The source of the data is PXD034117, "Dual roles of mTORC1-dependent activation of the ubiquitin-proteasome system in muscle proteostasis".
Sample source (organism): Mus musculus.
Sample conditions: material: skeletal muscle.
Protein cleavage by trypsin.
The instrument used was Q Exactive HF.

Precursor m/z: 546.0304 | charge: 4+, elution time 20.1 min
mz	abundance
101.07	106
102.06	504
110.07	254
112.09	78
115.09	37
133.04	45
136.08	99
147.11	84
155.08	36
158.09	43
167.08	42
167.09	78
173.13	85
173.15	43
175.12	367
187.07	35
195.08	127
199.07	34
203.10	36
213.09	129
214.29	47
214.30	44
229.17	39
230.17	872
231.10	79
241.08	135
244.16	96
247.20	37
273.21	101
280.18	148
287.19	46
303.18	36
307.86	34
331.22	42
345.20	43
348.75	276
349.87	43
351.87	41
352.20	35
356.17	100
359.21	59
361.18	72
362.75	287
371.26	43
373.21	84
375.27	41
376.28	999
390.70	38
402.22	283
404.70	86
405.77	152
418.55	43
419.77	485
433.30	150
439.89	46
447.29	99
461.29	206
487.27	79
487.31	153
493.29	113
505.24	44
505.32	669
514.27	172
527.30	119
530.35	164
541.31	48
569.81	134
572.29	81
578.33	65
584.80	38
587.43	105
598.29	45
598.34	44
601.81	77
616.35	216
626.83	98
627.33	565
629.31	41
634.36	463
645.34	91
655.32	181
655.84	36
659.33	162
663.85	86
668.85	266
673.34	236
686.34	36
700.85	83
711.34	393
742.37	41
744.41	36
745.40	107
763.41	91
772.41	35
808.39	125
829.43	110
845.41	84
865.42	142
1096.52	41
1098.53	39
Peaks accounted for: 102.06 imm(E) | 110.07 imm(H) | 133.04 imm(C(cam)) | 230.17 intact tag | 244.16 y2-H2O++ | 280.18 b3+++ | 362.75 b2++ | 373.21 y4-H2O++ | 376.28 y1 | 419.77 b3++ | 439.89 b7+++ | 487.31 y2-H2O | 493.29 b4++ | 505.32 y2 | 587.43 b1 | 601.81 b6++ | 616.35 y3-H2O | 634.36 y3 | 659.33 b7++ | 700.85 b8-H2O++ | 745.40 y4-H2O | 763.41 y4
First choice: (tmt)-K(tmt)HNM(ox)C(cam)GDTEEEK(tmt) (prob. 0.99)
Modified residues: a TMT 6/10/11-plex tag on the N-terminus, a TMT 6/10/11-plex tag on K1, oxidation on M4, carbamidomethylation on C5 and a TMT 6/10/11-plex tag on K12
Chemical formula: C81[13C]12H152N21[15N]3O31S2
Monoisotopic mass: 2180.0810 Da
Precursor error: +5.2 ppm
Cleavages seen: 10 of 11
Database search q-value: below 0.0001
From protein: Glutathione S-transferase Mu 5 (Gstm5, P48774)
Location: 86-97
Measured neutral mass: 2180.092 Da
Order taken from the database: C5-G6